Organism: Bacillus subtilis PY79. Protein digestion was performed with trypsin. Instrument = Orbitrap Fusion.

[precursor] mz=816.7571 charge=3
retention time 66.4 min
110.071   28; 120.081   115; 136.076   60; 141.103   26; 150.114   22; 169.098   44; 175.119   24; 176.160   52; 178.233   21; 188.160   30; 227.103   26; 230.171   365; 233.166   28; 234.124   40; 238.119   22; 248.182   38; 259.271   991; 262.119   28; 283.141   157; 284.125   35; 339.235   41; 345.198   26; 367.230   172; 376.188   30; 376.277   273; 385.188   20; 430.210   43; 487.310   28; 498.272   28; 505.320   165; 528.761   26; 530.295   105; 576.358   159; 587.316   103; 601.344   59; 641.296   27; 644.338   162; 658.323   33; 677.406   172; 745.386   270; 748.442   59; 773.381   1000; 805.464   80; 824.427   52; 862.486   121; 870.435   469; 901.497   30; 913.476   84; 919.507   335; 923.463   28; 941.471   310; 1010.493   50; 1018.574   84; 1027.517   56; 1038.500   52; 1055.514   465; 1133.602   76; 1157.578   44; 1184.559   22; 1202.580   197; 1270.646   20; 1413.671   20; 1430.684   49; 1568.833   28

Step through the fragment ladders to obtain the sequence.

The 3+ precursor ion, m/z 816.7571, has neutral mass 2447.249 Da.

y ions in order from the C-terminus, measured from water plus a proton (19.018):
y1 376.277: +357.259 = K(+229.16)
y2 505.320: +129.043 = E
y3 576.358: +71.038 = A
y4 677.406: +101.048 = T
y5 748.442: +71.036 = A
y6 805.464: +57.022 = G
y7 862.486: +57.022 = G
y8 919.507: +57.021 = G
y9 1018.574: +99.067 = V
y10 1133.602: +115.028 = D
The last y ion falls 1314.65 short of MH+, which corresponds to a stretch that the mass alone does not identify

b ions read from the N-terminal end; the starting point is a proton (1.007):
b1 367.230: +366.223 = H with the terminal +229.16
b2 530.295: +163.065 = Y
b3 587.316: +57.021 = G
b4 644.338: +57.022 = G
b5 773.381: +129.043 = E
b6 870.435: +97.054 = P
b7 941.471: +71.036 = A
b8 1055.514: +114.043 = N
b9 1202.580: +147.066 = F
b11 1430.684: +228.104 = possibly D + L/I, or E + V, or M + P, or N + N

b 1202.580 plus y 1133.602 differs from the neutral mass plus two protons by 113.08 = L/I

Assigned peptide (+229.16)-HYGGEPANFLDVGGGATAEK(+229.16), theoretical mass 2447.249 Da. The ladders do not distinguish L from I.

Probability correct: 0.99
Marked peaks: 110.071: H immonium, 120.081: F immonium, 136.076: Y immonium, 141.103: int PA-CO, 169.098: int PA, 227.103: int EP, 230.171: tag ion, 234.124: int NF-CO, 262.119: int NF, 283.141: int PAN, 284.125: int GEP, 339.235: a1, 367.230: b1, 376.188: int FLD, 376.277: y1, 430.210: int PANF, 487.310: y2-H2O, 505.320: y2, 530.295: b2, 576.358: y3, 587.316: b3, 644.338: b4, 658.323: int PANFLD, 677.406: y4, 745.386: a5, 748.442: y5, 773.381: b5, 805.464: y6, 862.486: y7, 870.435: b6, 901.497: y8-H2O, 913.476: a7, 919.507: y8, 923.463: b7-H2O, 941.471: b7, 1018.574: y9, 1027.517: a8, 1055.514: b8, 1133.602: y10, 1202.580: b9, 1413.671: b11-NH3, 1430.684: b11